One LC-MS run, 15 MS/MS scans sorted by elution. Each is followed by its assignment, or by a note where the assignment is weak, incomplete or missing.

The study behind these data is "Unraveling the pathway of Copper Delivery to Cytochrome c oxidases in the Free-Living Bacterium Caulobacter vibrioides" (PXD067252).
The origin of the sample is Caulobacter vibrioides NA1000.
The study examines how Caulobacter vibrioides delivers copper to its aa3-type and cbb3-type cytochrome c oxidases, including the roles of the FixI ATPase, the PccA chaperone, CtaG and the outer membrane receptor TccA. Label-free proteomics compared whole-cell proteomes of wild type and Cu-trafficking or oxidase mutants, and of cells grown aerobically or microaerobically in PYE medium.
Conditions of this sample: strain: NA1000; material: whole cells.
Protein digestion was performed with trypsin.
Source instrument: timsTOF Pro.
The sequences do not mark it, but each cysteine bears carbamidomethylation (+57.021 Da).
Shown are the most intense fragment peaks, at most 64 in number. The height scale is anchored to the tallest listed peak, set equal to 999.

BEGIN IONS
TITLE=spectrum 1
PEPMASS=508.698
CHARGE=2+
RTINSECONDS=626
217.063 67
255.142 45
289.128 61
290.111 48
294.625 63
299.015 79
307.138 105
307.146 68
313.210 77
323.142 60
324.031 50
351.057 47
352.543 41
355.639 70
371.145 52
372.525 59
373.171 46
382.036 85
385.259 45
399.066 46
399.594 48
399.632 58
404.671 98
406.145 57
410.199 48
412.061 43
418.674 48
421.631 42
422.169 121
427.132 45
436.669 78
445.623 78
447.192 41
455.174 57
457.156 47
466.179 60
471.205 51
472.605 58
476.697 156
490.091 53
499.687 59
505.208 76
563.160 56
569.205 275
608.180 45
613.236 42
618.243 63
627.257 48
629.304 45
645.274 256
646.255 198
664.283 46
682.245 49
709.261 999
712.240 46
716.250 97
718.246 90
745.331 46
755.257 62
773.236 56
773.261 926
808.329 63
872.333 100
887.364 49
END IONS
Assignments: y6-CH4SO+ (709.261) | y6+ (773.261) | y4+ (569.205) | p-CH4SO++ (476.697) | y3+ (422.169) | y7+ (872.333) | y7-CH4SO++ (404.671) | y7++ (436.669) | y4-CH4SO+ (505.208) | y2+ (307.146) | y7-CH4SO+ (808.329) | y6-H2O+ (755.257) | p-H2O++ (499.687)
Best hit: SGVGM[Oxidation]M[Oxidation]DCK
Match confidence: 0.99

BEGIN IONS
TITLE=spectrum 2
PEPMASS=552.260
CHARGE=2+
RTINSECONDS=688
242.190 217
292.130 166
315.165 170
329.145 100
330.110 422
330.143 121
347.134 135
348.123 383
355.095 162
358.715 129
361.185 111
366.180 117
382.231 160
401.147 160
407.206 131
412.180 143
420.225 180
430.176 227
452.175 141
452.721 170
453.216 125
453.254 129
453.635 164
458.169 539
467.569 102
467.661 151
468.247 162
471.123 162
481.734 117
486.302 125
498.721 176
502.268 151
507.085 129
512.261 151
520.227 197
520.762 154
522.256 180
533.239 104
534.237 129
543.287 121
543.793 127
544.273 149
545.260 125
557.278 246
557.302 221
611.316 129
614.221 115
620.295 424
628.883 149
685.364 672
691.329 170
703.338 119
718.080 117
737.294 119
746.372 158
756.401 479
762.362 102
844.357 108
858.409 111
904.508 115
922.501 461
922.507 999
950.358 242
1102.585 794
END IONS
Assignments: y8+ (685.364) | b5-H2O+ (458.169) | y9+ (756.401) | b3-H2O+ (330.110) | b3+ (348.123) | y6+ (557.302) | y3-NH3+ (315.165) | b4-H2O+ (401.147) | b5-CH4SO+ (412.180) | y7-NH3+ (611.316)
Best hit: EAM[Oxidation]AGAGPAQGK
Match confidence: 0.90

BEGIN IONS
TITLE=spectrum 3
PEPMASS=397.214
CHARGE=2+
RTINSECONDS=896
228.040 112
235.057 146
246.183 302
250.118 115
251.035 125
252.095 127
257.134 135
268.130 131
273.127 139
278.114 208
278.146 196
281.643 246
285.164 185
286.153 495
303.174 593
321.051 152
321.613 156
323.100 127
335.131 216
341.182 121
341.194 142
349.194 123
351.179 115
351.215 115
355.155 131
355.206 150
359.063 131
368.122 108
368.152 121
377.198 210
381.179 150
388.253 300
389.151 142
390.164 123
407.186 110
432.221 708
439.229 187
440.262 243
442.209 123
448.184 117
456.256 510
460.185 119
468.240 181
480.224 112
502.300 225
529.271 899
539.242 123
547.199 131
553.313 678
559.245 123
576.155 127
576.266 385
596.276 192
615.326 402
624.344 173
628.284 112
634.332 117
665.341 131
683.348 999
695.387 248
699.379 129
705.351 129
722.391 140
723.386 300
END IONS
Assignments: y2+ (246.183) | y4+ (388.253) | y5+ (502.300) | b4-NH3+ (389.151) | y7+ (722.391) | y7-NH3+ (705.351) | b5-NH3+ (460.185)
Best hit: AGYNAAVK
Match confidence: 0.90

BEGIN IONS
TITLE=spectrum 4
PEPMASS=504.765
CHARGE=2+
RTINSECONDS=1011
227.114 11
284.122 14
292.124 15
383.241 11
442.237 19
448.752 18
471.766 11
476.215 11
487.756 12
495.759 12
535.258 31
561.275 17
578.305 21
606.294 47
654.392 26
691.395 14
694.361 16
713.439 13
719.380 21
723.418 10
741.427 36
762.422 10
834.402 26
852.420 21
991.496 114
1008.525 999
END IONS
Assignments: b6+ (606.294) | b5+ (535.258) | b8+ (834.402) | y8+ (852.420) | b7+ (719.380) | p-H2O++ (495.759) | b2-NH3+ (227.114)
Best hit: RSAYGALDR
Match confidence: 0.90

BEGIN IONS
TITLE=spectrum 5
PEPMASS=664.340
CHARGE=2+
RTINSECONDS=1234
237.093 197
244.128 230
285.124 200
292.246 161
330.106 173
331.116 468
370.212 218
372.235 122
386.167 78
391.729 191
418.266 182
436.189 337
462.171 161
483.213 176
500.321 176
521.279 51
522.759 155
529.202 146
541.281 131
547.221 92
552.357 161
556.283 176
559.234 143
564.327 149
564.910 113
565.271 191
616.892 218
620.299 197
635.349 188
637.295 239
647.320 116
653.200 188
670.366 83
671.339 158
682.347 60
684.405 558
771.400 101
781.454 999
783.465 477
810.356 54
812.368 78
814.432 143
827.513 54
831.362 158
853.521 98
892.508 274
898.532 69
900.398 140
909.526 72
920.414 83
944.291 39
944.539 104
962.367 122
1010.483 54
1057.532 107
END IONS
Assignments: y9+ (781.454) | y8+ (684.405) | b7-CH4SO+ (637.295) | b3-H2O+ (330.106) | b5-H2O+ (529.202) | b5+ (547.221) | y10+ (909.526)
Best hit: EAM[Oxidation]AQPGGAPLAAK
Match confidence: 0.60

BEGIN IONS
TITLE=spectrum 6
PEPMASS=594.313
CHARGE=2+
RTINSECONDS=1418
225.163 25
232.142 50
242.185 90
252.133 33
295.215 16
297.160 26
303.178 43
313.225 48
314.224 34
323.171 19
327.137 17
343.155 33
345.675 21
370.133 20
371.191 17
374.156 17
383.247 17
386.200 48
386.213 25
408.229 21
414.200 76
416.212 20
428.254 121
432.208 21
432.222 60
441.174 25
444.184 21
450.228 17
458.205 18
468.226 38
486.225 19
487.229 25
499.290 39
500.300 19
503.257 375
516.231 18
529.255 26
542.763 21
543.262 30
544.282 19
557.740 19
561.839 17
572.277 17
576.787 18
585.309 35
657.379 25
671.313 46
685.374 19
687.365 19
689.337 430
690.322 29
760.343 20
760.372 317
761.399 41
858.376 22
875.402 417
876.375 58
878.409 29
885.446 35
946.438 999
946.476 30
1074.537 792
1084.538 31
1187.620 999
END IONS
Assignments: y9+ (946.438) | p+ (1187.620) | y10+ (1074.537) | y6+ (689.337) | y8+ (875.402) | y5+ (503.257) | y7+ (760.372) | b4+ (428.254) | b2+ (242.185) | y4+ (432.222) | y2+ (232.142) | b3+ (313.225) | y3+ (303.178) | b5+ (499.290) | b8+ (885.446) | p-H2O++ (585.309) | y5++ (252.133) | y10-NH3++ (529.255) | b2-NH3+ (225.163) | y8-NH3+ (858.376) | y5-NH3+ (486.225) | b6+ (685.374) | AWAE internal (458.205) | b3-H2O+ (295.215)
Best hit: LKADAWAEAGR
Match confidence: 0.99

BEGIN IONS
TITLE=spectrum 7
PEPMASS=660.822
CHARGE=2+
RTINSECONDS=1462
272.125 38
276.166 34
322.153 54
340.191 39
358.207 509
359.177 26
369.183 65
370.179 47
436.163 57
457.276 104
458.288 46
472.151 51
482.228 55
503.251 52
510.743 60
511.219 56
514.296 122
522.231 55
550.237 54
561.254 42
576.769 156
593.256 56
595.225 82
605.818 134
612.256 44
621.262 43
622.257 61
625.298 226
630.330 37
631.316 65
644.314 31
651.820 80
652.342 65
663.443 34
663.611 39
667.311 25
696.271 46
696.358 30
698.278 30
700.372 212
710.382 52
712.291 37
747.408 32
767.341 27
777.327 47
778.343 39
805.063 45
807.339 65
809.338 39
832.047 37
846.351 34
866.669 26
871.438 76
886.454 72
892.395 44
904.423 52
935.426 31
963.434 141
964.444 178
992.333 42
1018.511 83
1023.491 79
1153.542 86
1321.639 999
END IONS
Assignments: y4+ (358.207) | y12++ (625.298) | y7+ (700.372) | y11++ (576.769) | b9+ (963.434) | y6+ (514.296) | y5+ (457.276) | p-H2O++ (651.820) | y10+ (1023.491) | b4+ (369.183) | b7+ (807.339) | b9++ (482.228) | y10-H2O++ (503.251) | b6+ (621.262) | b8-H2O+ (846.351) | y9-NH3+ (935.426)
Best hit: APEADHWGVPGGK
Match confidence: 0.99

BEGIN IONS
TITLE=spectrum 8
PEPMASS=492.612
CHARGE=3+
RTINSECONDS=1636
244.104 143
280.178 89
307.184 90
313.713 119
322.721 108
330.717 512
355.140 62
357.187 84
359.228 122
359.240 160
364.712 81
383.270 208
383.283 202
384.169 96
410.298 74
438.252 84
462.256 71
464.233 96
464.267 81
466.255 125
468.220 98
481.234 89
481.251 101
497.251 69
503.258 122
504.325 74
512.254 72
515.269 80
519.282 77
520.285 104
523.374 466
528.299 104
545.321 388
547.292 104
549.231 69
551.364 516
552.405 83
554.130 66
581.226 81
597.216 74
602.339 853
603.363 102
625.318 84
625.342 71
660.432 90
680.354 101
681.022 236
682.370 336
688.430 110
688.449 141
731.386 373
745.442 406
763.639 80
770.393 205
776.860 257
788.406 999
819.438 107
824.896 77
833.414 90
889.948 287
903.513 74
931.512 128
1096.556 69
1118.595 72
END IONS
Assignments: y7+ (788.406) | y5+ (602.339) | b5+ (551.364) | a5+ (523.374) | b7+ (745.442) | y4+ (545.321) | y6+ (731.386) | y7-H2O+ (770.393) | b3+ (383.283) | y3+ (359.240) | b9+ (931.512) | b9++ (466.255) | b6+ (688.430) | y4-NH3+ (528.299) | a6+ (660.432) | y6-H2O++ (357.187) | b7-NH3++ (364.712) | a9+ (903.513) | RPAH internal (462.256) | y11++ (625.342)
Best hit: LLRPAHGEGWLAR
Match confidence: 0.99

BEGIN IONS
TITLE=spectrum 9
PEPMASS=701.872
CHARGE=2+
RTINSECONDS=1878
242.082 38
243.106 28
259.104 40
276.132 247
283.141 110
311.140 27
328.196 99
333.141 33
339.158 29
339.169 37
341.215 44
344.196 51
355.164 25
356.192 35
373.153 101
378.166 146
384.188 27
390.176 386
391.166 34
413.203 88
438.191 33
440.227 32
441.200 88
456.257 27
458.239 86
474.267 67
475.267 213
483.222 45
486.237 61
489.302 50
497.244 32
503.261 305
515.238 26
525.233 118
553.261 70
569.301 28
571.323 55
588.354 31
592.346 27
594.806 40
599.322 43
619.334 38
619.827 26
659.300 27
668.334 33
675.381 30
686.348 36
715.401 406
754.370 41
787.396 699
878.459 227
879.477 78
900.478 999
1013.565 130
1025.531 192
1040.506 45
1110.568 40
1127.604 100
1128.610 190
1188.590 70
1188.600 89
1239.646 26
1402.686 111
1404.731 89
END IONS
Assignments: y8+ (900.478) | y7+ (787.396) | b3+ (390.176) | b4+ (503.261) | b2+ (276.132) | a4+ (475.267) | y9+ (1013.565) | b3-NH3+ (373.153) | y10+ (1127.604) | y3-H2O+ (328.196) | y4+ (474.267) | b4-NH3+ (486.237) | PEQQ internal (483.222) | b9-NH3+ (1040.506) | b5-NH3+ (599.322) | b2-NH3+ (259.104) | y10-NH3+ (1110.568) | y11-H2O++ (619.334) | b6-NH3+ (686.348) | QNI internal (356.192) | y4-H2O+ (456.257) | y11-NH3++ (619.827)
Best hit: FQNILSPEQQAK
Match confidence: 0.90
Apparently also in the isolation window: DVYFYPEDVKK [z=2] - b3+ (378.166) | y4+ (489.302) | b4+ (525.233) | y6+ (715.401) | y7+ (878.459) | y8+ (1025.531) | y9+ (1188.590)

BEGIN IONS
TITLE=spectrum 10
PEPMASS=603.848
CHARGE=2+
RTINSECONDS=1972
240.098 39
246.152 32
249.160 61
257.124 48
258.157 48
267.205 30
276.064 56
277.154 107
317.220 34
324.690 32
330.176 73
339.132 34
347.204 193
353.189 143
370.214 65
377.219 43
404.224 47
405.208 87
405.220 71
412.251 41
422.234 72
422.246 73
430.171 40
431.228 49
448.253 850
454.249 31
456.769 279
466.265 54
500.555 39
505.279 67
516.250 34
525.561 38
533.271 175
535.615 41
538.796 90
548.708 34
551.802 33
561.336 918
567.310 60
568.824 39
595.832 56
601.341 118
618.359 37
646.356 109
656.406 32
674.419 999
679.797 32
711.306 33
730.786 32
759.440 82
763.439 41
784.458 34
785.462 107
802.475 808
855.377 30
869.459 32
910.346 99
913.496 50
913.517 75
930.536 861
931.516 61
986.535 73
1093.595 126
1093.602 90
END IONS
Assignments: y6+ (674.419) | y5+ (561.336) | y8+ (930.536) | y4+ (448.253) | y7+ (802.475) | y8-H2O++ (456.769) | y3+ (347.204) | b4+ (533.271) | b5+ (646.356) | b2+ (277.154) | y9+ (1093.602) | y9-NH3++ (538.796) | b3+ (405.208) | b6+ (759.440) | y8-NH3+ (913.517) | y3-NH3+ (330.176) | a4+ (505.279) | a2+ (249.160) | y4-NH3+ (431.228) | QQ internal (257.124) | a3+ (377.219) | a5+ (618.359) | b4-NH3+ (516.250) | y6-H2O+ (656.406)
Best hit: LYQQLLTTAR
Match confidence: 0.99

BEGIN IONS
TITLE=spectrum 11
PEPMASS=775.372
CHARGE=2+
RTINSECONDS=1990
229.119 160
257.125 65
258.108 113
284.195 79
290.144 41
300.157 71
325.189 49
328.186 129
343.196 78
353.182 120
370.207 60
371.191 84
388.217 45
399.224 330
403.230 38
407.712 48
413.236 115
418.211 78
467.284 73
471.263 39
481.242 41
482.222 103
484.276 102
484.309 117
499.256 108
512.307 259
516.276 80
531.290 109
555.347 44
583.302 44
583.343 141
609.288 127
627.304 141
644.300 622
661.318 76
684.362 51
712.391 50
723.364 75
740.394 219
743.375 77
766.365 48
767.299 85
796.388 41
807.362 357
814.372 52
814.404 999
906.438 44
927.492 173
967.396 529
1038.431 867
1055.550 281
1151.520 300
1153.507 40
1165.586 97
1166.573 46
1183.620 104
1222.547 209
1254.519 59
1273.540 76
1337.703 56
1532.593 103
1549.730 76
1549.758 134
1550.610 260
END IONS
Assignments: y9+ (1038.431) | y6+ (644.300) | y8+ (967.396) | y7+ (807.362) | b4+ (399.224) | y10+ (1151.520) | b5+ (512.307) | y11+ (1222.547) | b2+ (229.119) | b6+ (583.343) | b3+ (328.186) | a5+ (484.309) | EVAL internal (413.236) | EAG internal (258.108) | VAL internal (284.195) | y4+ (418.211) | b7+ (743.375) | p+ (1549.730) | y12++ (661.318) | EVA internal (300.157) | p-H2O++ (766.365) | a6+ (555.347) | b8+ (906.438) | y2+ (290.144)
Best hit: VEVALACYPEAGDR
Match confidence: 0.99

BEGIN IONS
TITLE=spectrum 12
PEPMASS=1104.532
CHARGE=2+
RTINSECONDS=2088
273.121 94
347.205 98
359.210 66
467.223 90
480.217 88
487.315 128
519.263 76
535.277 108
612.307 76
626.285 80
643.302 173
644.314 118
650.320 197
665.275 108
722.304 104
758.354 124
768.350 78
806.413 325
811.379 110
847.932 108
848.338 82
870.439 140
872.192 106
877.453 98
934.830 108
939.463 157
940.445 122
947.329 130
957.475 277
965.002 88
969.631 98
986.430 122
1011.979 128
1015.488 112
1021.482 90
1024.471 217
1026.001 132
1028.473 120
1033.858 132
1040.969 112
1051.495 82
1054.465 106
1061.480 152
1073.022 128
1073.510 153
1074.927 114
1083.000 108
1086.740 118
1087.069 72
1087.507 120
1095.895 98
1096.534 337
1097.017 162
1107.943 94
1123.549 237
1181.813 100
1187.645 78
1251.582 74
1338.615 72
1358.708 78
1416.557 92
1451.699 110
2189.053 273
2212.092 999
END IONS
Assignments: y8+ (806.413) | b10+ (957.475) | y11+ (1123.549) | y10+ (1024.471) | y6+ (650.320) | b7+ (643.302) | b10-H2O+ (939.463) | b9+ (870.439) | b10-NH3+ (940.445) | y15+ (1451.699) | y5+ (535.277) | y3+ (347.205) | y9+ (877.453) | b3+ (273.121) | b7-NH3+ (626.285) | y13+ (1251.582) | y14+ (1338.615)
Best hit: GTNLEGANLSGAVM[Oxidation]AGVDTSTAR
Match confidence: 0.99

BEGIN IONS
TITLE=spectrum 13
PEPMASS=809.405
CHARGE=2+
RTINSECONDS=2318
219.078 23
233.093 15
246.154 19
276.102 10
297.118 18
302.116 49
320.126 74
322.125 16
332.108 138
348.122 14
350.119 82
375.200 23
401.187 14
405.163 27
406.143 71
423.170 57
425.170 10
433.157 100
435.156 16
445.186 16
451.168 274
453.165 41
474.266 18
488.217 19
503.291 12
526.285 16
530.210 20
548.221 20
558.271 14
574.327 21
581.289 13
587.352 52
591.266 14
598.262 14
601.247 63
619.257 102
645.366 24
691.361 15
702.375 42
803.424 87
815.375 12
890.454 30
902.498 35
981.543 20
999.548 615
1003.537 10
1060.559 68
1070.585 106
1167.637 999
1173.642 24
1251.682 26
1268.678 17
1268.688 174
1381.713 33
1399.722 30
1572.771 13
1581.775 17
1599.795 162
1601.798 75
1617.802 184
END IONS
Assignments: y11+ (1060.559) | y9+ (890.454) | y7+ (645.366) | y12+ (1173.642) | y6+ (574.327) | y2+ (246.154) | b3-NH3+ (297.118) | b4+ (445.186) | b5+ (558.271) | b6-NH3+ (598.262) | y5+ (503.291) | y10+ (1003.537)
Best hit: QGQMLGLNMAAGSLAR
Match confidence: 0.90

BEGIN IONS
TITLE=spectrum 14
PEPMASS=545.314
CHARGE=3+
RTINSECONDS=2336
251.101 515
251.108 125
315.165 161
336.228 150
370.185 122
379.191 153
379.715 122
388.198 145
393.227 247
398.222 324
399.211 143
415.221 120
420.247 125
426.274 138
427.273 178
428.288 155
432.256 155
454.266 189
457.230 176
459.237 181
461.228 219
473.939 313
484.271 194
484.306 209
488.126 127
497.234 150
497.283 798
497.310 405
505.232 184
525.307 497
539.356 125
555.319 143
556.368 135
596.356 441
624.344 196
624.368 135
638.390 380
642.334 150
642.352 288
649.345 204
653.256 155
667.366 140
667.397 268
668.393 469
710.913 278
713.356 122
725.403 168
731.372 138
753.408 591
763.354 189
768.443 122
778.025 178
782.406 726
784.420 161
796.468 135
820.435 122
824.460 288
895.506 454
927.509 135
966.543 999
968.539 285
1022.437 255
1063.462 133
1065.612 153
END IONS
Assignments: y10+ (966.543) | y5+ (497.283) | y8+ (782.406) | PLSGVA internal (525.307) | b7+ (668.393) | y9+ (895.506) | y6+ (596.356) | y4+ (398.222) | y15+++ (473.939) | y7+ (667.397) | VVGH internal (393.227) | PLSGV internal (454.266) | y11+ (1065.612)
Best hit: LTPLSGVALDAVVGHGK
Match confidence: 0.99

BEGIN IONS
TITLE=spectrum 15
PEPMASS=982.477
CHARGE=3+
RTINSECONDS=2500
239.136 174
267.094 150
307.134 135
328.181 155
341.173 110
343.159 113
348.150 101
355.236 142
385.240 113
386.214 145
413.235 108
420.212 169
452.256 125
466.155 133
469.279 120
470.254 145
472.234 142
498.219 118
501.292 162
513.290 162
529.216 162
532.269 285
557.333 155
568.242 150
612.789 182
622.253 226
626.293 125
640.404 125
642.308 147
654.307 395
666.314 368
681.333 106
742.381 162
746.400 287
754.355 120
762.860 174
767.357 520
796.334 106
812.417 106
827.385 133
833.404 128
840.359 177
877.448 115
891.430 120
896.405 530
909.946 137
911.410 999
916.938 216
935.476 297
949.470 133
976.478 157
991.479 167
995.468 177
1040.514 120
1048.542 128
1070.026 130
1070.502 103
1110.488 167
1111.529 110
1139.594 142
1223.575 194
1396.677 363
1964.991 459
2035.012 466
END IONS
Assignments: b10+ (911.410) | y8+ (896.405) | y7+ (767.357) | y20+ (2035.012) | b7+ (654.307) | y6+ (666.314) | y11+ (1223.575) | b9+ (840.359) | y9+ (995.468) | y4+ (420.212) | y10+ (1110.488) | p-H2O+++ (976.478) | b5+ (498.219) | GVEG internal (343.159)
Best hit: VADPDGVEGAPGTSEGLGLLDVETVM[Oxidation]TGDK
Match confidence: 0.90
Apparently also in the isolation window: ALGLETCATLGMLTADQAK [z=2] - b4+ (355.236) | y5+ (532.269) | y7+ (746.400) | y8+ (877.448)